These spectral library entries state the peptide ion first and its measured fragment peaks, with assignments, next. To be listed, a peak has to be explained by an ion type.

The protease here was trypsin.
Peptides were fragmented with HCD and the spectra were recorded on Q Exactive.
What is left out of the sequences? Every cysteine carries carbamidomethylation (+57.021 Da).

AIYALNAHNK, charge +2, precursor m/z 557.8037
(84.081,136) "immonium K-NH3"
(86.097,712) "immonium L/I"
(110.072,170) "immonium H"
(129.102,124) "y1-H2O"
(130.086,42) "y1-NH3"
(136.076,791) "immonium Y"
(147.113,59) "y1"
(157.134,999) "a2"
(185.129,292) "b2"
(207.113,165) "internal YA-CO"
(209.103,32) "internal AH"
(235.108,130) "internal YA"
(244.129,17) "y2-NH3"
(249.160,26) "internal IY-CO"
(252.109,62) "internal HN"
(261.156,97) "y2"
(277.154,16) "internal IY"
(323.146,38) "internal NAH"
(348.192,102) "b3"
(381.188,20) "y3-NH3"
(384.212,37) "y7 2+"
(398.215,91) "y3"
(419.229,26) "b4"
(465.744,49) "y8 2+"
(469.252,40) "y4"
(583.295,54) "y5"
(696.379,64) "y6"
(767.417,63) "y7"
(930.479,43) "y8"
P(correct): 99%

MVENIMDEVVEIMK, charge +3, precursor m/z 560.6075
(129.102,999) "y1-H2O"
(130.086,474) "y1-NH3"
(147.113,515) "y1"
(203.121,567) "a2"
(231.116,251) "b2"
(278.153,327) "y2"
(342.202,236) "internal VEI"
(343.162,86) "internal VEN"
(344.145,131) "internal DEV"
(391.238,130) "y3"
(457.230,80) "internal EVVE"
(587.289,92) "b5"
(619.349,104) "y5"
(718.413,91) "y6"
P(correct): 99%

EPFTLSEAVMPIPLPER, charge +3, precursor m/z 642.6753
(175.119,248) "y1"
(183.149,608) "internal PI-CO"
(199.108,30) "a2"
(209.092,33) "b2-H2O"
(211.144,202) "internal PI"
(217.082,28) "internal SE"
(217.134,37) "internal PF-CO"
(227.103,74) "b2"
(245.129,42) "internal PF"
(288.119,47) "internal SEA"
(306.179,82) "y5 2+"
(308.198,33) "internal PIP"
(342.185,75) "internal MPI"
(346.176,57) "a3"
(384.188,259) "y3-NH3"
(401.215,259) "y3"
(441.252,31) "internal VMPI"
(457.209,127) "b4-H2O"
(459.260,28) "internal PFTL"
(514.298,33) "y4"
(570.293,107) "b5-H2O"
(594.325,51) "y5-NH3"
(611.352,999) "y5"
(657.323,51) "b6-H2O"
(724.436,35) "y6"
(786.367,32) "b7-H2O"
(804.380,37) "b7"
(821.488,546) "y7"
(857.406,60) "b8-H2O"
(875.415,111) "b8"
(952.528,31) "y8"
(974.483,66) "b9"
P(correct): 99%